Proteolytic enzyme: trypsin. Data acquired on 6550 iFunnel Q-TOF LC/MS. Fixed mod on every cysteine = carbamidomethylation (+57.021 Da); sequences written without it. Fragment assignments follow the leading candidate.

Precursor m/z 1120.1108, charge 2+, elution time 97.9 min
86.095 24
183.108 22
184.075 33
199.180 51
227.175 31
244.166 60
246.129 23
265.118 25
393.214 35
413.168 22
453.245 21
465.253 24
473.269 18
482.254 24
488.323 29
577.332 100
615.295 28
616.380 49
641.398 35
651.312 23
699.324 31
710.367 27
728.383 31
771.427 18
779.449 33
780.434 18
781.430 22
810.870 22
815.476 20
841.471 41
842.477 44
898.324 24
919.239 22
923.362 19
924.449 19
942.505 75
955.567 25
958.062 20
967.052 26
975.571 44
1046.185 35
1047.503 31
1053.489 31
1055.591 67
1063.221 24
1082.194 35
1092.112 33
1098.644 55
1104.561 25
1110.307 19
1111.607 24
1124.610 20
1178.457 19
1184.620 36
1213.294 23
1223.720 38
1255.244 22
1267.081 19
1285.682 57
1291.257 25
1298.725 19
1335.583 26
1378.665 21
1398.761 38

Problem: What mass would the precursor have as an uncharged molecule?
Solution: Result 2238.207 Da; calc: (m/z − 1.00728) × 2.

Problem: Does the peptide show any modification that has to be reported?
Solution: None.

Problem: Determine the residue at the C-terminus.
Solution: Arginine, i.e. R.

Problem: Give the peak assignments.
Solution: 86.095 -> imm. L/I, 199.180 -> a2, 227.175 -> b2, 482.254 -> b5-18, 488.323 -> y4, 616.380 -> y5, 710.367 -> b7-18, 728.383 -> b7, 779.449 -> y6, 841.471 -> b8, 942.505 -> y7, 1055.591 -> b10, 1111.607 -> prec-17^2, 1285.682 -> y10, 1398.761 -> y11

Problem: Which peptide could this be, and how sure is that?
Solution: ILASDLDLLTEIYYQTLVR (prob. 0.99)

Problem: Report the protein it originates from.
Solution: Succinyl-diaminopimelate desuccinylase (dapE, A0A7L9GMF3), residues 362 to 380.

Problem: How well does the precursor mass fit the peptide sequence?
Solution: Error -3.4 ppm vs. calculated m/z 1120.1147.

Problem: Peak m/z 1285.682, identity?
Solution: The peak at m/z 1285.682 is the ion y10, which here means the last 10 residues (TEIYYQTLVR), charge 1+.